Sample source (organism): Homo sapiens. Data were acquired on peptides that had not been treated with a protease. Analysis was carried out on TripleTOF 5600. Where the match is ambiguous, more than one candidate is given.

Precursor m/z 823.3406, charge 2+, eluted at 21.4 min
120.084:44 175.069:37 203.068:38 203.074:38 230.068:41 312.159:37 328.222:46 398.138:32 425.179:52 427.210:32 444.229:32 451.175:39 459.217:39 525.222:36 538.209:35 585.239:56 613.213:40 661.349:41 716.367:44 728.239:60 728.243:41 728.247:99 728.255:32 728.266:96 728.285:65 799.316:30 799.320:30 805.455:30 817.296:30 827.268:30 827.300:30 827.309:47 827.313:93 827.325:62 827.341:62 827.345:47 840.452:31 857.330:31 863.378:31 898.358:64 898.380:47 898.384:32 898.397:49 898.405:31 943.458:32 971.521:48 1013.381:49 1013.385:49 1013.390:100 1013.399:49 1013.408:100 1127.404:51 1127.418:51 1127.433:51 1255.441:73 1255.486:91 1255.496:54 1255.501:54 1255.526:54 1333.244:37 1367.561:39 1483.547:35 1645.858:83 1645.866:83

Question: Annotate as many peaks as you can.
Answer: b5 = 613.213 | b6 +D = 728.247 | b7 +V = 827.313 | b8 +A = 898.358 | b9 +D = 1013.381 | b10 +N = 1127.418 | b11 +Q = 1255.486 | y12-H2O = 1255.501 | a7 = 799.320

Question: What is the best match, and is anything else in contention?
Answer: (-17.03)-QNFCHDVADNQIDSG 99%

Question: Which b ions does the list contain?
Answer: b5, b6, b7, b8, b9, b10 and b11.

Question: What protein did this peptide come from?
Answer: Golgi apparatus protein 1 (GLG1, Q92896), residues 701 to 715.